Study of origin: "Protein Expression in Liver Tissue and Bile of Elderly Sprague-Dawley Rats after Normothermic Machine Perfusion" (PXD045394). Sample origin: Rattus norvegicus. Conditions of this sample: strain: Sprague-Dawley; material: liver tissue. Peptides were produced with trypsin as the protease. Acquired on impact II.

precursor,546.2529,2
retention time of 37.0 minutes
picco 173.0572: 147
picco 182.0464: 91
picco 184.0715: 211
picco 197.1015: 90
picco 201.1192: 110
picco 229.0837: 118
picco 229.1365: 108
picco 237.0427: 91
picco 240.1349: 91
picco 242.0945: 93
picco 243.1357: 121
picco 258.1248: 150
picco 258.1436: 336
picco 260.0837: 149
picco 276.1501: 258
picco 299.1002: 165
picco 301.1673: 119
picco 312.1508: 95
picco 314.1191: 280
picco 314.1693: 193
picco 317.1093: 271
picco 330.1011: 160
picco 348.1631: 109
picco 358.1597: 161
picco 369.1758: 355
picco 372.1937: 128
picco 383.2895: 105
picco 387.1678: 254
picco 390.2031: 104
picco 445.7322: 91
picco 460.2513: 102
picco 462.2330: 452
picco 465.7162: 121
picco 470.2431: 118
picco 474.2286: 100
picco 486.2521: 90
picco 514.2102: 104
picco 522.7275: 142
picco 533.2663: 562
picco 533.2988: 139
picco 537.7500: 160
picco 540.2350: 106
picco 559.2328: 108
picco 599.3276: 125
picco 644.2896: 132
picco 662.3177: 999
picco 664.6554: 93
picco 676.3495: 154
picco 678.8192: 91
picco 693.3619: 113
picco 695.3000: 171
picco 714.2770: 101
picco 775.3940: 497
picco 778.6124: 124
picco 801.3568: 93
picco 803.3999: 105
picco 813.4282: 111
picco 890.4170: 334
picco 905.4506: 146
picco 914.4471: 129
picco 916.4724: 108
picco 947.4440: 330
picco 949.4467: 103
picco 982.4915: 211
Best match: GSGDLEAWEK - confident
PTMs: none
Monoisotopic mass: 1090.4931 Da
Mass error: -1.7 ppm
Intensity explained: 50%
Bonds covered: 7 of 9
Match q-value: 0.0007
Protein: Cytosol aminopeptidase (Lap3, Q68FS4)
Location: 179-188
Taxon: Rattus norvegicus
Measured neutral mass: 1090.491 Da
Cleavage: one end was not made by the enzyme
Order not shown by the fragments: G1-S2, E9-K10
Fragment matches:
276.1501 → y2
462.2330 → y3
533.2663 → y4
662.3177 → y5
775.3940 → y6
890.4170 → y7
947.4440 → y8
474.2286 → y8²⁺
317.1093 → b4
559.2328 → b6
258.1436 → y2-H2O
465.7162 → y8-NH3²⁺
184.0715 → b3-H2O
299.1002 → b4-H2O
537.7500 → parent-NH3²⁺
258.1248 → AW internal
314.1693 → LEA internal
358.1597 → DLE internal
387.1678 → EAW internal